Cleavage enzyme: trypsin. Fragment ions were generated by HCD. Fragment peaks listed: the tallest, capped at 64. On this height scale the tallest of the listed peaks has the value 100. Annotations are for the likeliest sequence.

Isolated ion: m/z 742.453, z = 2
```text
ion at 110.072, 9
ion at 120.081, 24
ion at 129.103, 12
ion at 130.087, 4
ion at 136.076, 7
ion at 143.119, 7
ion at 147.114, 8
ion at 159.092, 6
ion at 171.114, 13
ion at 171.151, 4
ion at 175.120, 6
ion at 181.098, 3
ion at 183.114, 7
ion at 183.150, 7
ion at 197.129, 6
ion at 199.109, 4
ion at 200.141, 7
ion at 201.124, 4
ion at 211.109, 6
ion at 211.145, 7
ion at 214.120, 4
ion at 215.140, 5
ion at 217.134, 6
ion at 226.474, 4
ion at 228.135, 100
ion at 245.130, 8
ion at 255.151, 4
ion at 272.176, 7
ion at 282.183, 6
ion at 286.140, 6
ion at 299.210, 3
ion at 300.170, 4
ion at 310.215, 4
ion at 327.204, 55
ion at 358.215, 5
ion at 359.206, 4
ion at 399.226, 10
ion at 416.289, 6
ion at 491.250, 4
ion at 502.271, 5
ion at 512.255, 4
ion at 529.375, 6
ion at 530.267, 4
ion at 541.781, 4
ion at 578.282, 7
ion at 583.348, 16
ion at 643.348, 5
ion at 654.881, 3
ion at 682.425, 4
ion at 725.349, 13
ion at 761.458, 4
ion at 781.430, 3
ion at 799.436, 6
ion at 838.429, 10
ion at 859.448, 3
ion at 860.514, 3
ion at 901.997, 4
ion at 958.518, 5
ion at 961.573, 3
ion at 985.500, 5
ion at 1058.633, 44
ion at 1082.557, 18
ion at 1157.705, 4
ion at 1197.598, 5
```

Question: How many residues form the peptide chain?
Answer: 14 amino acid residues.

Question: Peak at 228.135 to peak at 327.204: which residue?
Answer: That is a gap of 99.069, so it matches valine (V) (residue mass 99.068).

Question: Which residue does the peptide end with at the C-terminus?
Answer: Lysine, K.

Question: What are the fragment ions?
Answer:
y1-H2O: 129.103
y1-NH3: 130.087
y1: 147.114
internal PT-H2O: 181.098
internal TV-H2O: 183.114
internal VP: 197.129
internal PT: 199.109
a2: 200.141
internal TV: 201.124
b2-NH3: 211.109
internal NV: 214.120
b2: 228.135
a3: 299.210
b3: 327.204
y4: 416.289
y5: 529.375
internal PTVTM: 530.267
y7: 761.458
y9: 961.573
y10: 1058.633
y11: 1157.705

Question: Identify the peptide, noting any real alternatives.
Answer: LNVVPTVTMLGVIK [99%]
Apparently also in the isolation window: IGIDPFLFSSDAAK, charge 2, m/z 740.89; its peaks: b2 171.114, b4 399.226, y5 491.250, y6 578.282, b6 643.348, y7 725.349, y9 985.500, y10 1082.557